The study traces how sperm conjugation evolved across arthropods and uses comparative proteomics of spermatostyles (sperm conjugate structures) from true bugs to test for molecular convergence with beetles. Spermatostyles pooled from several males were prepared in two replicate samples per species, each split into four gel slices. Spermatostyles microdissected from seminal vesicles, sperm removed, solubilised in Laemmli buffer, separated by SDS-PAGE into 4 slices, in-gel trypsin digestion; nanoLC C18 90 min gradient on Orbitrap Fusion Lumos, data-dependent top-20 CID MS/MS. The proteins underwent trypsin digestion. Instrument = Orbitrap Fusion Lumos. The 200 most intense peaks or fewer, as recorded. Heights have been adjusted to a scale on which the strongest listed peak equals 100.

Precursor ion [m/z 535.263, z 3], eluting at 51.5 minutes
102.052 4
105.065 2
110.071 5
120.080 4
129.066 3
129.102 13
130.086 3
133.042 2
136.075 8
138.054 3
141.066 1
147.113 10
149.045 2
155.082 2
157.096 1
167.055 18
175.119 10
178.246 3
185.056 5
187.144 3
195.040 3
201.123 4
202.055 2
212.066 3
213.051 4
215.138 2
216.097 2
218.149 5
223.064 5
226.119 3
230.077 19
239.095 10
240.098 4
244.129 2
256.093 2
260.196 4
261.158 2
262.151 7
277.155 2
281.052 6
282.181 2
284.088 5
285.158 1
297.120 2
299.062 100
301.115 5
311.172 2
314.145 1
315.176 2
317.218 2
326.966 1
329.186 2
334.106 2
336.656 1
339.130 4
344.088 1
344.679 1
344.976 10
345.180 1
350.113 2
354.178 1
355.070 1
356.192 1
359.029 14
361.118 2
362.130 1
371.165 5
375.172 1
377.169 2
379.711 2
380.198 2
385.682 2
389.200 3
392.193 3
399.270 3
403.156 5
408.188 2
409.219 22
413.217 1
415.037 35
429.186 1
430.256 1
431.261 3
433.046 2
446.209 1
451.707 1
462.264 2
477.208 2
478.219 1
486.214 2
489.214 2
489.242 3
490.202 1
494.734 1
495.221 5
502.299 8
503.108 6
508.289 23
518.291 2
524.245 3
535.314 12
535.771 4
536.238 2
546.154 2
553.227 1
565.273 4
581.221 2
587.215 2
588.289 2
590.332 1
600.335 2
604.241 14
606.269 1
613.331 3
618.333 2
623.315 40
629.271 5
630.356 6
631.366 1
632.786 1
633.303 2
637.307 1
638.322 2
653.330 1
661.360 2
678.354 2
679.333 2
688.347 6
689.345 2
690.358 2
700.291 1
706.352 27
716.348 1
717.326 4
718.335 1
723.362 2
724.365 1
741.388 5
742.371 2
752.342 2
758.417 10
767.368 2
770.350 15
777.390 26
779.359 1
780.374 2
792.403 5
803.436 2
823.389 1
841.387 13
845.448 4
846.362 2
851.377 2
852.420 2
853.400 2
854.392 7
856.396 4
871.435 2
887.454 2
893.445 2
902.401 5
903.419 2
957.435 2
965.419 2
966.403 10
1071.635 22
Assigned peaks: 129.102 y1-H2O; 130.086 y1-NH3; 147.113 y1; 201.123 y2-NH3; 218.149 y2; 226.119 b2-H2O; 244.129 b2; 317.218 y3; 375.172 b3; 379.711 y7 2+; 431.261 y4; 489.214 b4; 502.299 y5; 587.215 b5-NH3; 604.241 b5; 613.331 y6-NH3; 630.356 y6; 700.291 b6-NH3; 717.326 b6; 718.335 b6 M+1; 741.388 y7-NH3; 758.417 y7; 846.362 b7; 887.454 y8
Putative IDs:
1) DKMNDLEQQANVAK (confidence 0.90)
Modified residues: none
Formula: C65H110N20O25S
Theoretical neutral mass: 1602.7672 Da
Explained intensity: 13%
Cleavages seen: 12 of 13
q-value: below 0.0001